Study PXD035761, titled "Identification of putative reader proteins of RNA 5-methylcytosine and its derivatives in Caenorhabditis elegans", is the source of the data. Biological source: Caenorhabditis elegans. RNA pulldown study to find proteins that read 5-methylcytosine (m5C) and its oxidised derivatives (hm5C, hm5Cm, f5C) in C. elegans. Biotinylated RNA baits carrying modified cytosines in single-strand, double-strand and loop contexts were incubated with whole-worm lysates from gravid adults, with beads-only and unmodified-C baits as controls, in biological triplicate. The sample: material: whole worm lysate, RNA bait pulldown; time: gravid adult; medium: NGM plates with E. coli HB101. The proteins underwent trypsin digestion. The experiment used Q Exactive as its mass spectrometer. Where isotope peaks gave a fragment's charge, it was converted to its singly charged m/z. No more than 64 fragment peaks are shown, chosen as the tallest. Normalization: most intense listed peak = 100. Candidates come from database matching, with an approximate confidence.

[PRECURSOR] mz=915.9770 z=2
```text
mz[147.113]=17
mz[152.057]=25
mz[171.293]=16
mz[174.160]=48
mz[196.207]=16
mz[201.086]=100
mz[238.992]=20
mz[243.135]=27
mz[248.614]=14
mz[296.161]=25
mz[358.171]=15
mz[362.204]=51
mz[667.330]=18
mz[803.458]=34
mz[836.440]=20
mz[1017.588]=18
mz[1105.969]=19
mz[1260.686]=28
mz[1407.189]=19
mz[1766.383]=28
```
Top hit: EAIEQDQTLTNLLSQK
ID confidence: good
Mods: none; Precursor error: +1.3 ppm; Matched intensity: 54%; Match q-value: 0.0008; Taxon: Caenorhabditis elegans; Stretches of unproven order: E1-A2, I3-Q5, D6-Q7, T8-L9, T10-L13, S14-Q15
Peak annotations:
* 147.113 = y1
* 201.086 = b2
* 243.135 = int(IE)
* 296.161 = b3-H2O
* 362.204 = y3
* 803.458 = y7
* 1017.588 = y9
* 1260.686 = y11